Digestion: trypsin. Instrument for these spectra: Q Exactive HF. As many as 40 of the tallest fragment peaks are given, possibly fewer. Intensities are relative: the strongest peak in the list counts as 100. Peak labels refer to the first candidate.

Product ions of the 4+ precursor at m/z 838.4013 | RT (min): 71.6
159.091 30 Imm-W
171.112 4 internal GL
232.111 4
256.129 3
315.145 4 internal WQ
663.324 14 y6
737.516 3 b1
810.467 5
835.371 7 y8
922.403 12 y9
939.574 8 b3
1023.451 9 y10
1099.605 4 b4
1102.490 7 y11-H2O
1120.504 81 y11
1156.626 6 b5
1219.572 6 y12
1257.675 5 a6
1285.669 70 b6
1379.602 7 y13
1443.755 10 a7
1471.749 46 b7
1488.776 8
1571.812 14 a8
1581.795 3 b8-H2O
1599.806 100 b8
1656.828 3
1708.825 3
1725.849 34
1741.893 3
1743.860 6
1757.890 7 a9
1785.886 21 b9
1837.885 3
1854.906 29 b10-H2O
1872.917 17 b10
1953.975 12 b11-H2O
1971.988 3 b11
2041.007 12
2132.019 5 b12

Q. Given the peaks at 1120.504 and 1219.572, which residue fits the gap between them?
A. The two peaks differ by 99.068; this matches valine (V), residue mass 99.068.

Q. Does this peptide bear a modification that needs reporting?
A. Yes, modified as follows: a TMTpro tag on the N-terminus, a TMTpro tag on K1, carbamidomethylation on C4, carbamidomethylation on C12 and carbamidomethylation on C19.

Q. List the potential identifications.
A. [TMTpro]-K[TMTpro]SDC[Carbamidomethyl]GEWQWSVC[Carbamidomethyl]VPTSGDC[Carbamidomethyl]GLGTR
How sure: confident

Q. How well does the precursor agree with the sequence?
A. -0.4 ppm, based on a calculated m/z of 838.4017.